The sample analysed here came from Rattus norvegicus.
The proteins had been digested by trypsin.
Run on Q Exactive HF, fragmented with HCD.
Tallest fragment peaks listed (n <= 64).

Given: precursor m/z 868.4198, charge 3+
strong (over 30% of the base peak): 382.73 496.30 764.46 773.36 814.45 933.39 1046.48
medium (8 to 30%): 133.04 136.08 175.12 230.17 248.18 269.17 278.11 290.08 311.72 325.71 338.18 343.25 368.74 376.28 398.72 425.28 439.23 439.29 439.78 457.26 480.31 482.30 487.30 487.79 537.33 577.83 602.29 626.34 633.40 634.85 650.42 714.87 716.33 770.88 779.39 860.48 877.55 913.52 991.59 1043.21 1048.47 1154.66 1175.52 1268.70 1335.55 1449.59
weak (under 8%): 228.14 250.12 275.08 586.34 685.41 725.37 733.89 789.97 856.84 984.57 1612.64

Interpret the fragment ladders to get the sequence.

In neutral form, the 3+ precursor at m/z 868.4198 has a mass of 2602.238 Da.

We read the y series from the C-terminus, starting from water plus a proton (19.018):
y1 175.12: +156.10 = R
y2 338.18: +163.06 = Y
y3 439.23: +101.05 = T
y4 602.29: +163.06 = Y
y5 716.33: +114.04 = N
y6 773.36: +57.03 = G
y7 933.39: +160.03 = C(+57.02)
y8 1046.48: +113.09 = L/I
y9 1175.52: +129.04 = E
y10 1335.55: +160.03 = C(+57.02)
y11 1449.59: +114.04 = N
y12 1612.64: +163.05 = Y
MH+ minus the last y ion: 990.60 = a stretch that the mass alone does not identify

With a proton (1.007) as the starting point, the b ladder from the N-terminus reads:
b1 343.25: +342.24 = L/I with the terminal +229.16
b2 480.31: +137.06 = H
b3 537.33: +57.02 = G
b4 650.42: +113.09 = L/I
b5 764.46: +114.04 = N
b6 877.55: +113.09 = L/I
b7 991.59: +114.04 = N
b8 1154.66: +163.07 = Y
b9 1268.70: +114.04 = N

(tmt)-LHGLNINYNC(cam)EIC(cam)GNYTYR matches; calculated mass 2602.226 Da. The ladders do not distinguish L from I.

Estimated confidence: confident, 99%
Peak labels: 175.12 y1 +R, 338.18 y2 +Y, 439.23 y3 +T, 602.29 y4 +Y, 716.33 y5 +N, 773.36 y6 +G, 933.39 y7 +C(cam), 1046.48 y8 +I, 1175.52 y9 +E, 1335.55 y10 +C(cam), 1449.59 y11 +N, 1612.64 y12 +Y, 343.25 b1 +(tmt)-L, 480.31 b2 +H, 537.33 b3 +G, 269.17 b3++, 650.42 b4 +L, 325.71 b4++, 764.46 b5 +N, 382.73 b5++, 877.55 b6 +I, 991.59 b7 +N, 496.30 b7++, 1154.66 b8 +Y, 577.83 b8++, 1268.70 b9 +N, 634.85 b9++, 714.87 b10++ +C(cam), 779.39 b11++ +E, 487.79 b7-NH3++, 626.34 b9-NH3++, 770.88 b11-NH3++, 228.14 int. LN, 250.12 int. NY-CO, 275.08 int. NC(cam), 278.11 int. NY, 290.08 int. C(cam)E, 133.04 C(cam) immonium, 136.08 Y immonium, 230.17 intact tag